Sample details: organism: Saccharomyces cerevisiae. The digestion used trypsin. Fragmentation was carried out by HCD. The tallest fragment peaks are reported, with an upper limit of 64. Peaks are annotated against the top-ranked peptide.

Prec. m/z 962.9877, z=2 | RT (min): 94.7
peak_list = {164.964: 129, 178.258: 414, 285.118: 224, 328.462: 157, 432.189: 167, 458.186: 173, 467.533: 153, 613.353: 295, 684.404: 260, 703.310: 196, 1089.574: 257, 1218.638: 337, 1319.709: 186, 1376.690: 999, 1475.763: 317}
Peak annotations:
684.404  y6
1089.574  y9
1218.638  y10
1319.709  y11
1376.690  y12
1475.763  y13
285.118  b3-H2O
432.189  b4-H2O
Best match: TNSFVGTEEYLAPEVIR (prob. 0.85); another sequence or form (prob. 0.15)
PTMs: none
Molecular formula: C86H133N21O29
Calculated mass: 1923.9578 Da
Mass error: +1.6 ppm
Explained intensity: 64%
Bonds covered: 6 of 16
Precursor neutral mass: 1923.961 Da